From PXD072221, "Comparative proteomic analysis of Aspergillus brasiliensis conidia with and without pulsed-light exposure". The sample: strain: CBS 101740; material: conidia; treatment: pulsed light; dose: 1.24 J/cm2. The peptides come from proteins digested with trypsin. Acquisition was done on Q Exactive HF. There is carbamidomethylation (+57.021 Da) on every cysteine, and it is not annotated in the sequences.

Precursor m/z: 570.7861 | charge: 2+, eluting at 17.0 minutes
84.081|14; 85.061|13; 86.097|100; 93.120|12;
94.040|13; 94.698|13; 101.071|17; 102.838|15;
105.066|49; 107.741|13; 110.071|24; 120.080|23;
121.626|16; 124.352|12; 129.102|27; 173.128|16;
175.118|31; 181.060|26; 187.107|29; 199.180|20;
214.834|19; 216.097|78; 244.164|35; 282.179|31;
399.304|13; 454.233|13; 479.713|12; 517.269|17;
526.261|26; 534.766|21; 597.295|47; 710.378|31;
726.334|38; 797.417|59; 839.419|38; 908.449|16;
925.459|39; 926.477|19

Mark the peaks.
175.118 (y1), 526.261 (y4), 597.295 (y5), 710.378 (y6), 797.417 (y7), 925.459 (y8), 216.097 (b2), 908.449 (y8-17), 454.233 (y8-18^2+), 86.097 (immonium L/I), 101.071 (immonium Q)

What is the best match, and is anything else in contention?
SQQSLASTYR [0.99]